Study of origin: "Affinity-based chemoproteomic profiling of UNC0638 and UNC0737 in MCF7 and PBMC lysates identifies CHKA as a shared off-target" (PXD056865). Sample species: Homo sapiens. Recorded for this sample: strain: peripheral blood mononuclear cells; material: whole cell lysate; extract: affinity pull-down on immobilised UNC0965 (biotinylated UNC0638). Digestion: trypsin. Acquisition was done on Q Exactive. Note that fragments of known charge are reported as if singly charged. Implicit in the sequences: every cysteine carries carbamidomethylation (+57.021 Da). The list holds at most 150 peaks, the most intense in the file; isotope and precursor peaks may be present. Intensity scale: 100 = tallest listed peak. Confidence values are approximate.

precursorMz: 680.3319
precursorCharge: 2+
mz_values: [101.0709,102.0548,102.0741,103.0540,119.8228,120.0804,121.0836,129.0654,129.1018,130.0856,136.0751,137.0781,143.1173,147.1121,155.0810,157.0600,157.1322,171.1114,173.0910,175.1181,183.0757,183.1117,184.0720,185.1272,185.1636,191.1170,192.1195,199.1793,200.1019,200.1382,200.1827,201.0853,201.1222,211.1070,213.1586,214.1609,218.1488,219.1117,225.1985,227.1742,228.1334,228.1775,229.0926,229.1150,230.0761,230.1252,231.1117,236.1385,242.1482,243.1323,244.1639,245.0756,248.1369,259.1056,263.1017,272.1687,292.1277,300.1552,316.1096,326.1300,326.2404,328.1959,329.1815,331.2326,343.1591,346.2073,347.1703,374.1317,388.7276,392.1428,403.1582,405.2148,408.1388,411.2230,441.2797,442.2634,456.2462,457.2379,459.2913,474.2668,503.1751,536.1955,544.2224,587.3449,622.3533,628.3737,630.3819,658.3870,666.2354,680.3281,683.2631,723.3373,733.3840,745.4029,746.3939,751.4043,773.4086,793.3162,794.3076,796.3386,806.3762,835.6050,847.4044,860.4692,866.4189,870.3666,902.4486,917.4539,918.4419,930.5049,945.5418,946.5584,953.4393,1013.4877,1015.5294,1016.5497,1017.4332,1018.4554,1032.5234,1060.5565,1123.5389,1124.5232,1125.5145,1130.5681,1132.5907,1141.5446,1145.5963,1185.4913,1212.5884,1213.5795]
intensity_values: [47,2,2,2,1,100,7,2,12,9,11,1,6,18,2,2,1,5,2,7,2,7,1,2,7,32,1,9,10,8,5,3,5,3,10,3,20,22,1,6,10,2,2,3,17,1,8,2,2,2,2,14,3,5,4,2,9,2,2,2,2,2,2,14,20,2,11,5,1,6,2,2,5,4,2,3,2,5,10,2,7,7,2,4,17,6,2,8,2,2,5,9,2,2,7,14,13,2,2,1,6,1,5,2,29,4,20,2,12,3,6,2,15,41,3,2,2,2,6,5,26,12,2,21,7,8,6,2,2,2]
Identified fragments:
147.1121 → y1
218.1488 → y2
331.2326 → y3
459.2913 → y4
622.3533 → y5
866.4189 → y7
1013.4877 → y8
1141.5446 → y9
1212.5884 → y10
219.1117 → b2
347.1703 → b3
129.1018 → y1-H2O
130.0856 → y1-NH3
200.1382 → y2-H2O
201.1222 → y2-NH3
441.2797 → y4-H2O
442.2634 → y4-NH3
733.3840 → y6-H2O
1123.5389 → y9-H2O
1124.5232 → y9-NH3
191.1170 → a2
680.3281 → parent 2+
157.1322 → int LA-CO
185.1272 → int LA
200.1019 → int AQ
242.1482 → int QL
245.0756 → int DE
263.1017 → int FD
292.1277 → int YQ
374.1317 → int FDE-H2O
392.1428 → int FDE
405.2148 → int YQL
408.1388 → int DEY
536.1955 → int DEYQ
101.0709 → imm Q
102.0548 → imm E
120.0804 → imm F
136.0751 → imm Y
102.0741 → imm Q isotope
121.0836 → imm F isotope
137.0781 → imm Y isotope
192.1195 → a2 isotope
Candidates, best first:
1) FAQFDEYQLAK - 99%
Modified residues: none | Chemical formula: C64H90N14O19 | Calculated mass: 1358.6507 Da | Precursor error: -1.0 ppm | Matched intensity: 57% | Protein: Telomerase protein component 1 (TEP1, Q99973) | Location: 369-379 | Organism: Homo sapiens | Measured neutral mass: 1358.649 Da | Order not fixed by the main ion series: D5-E6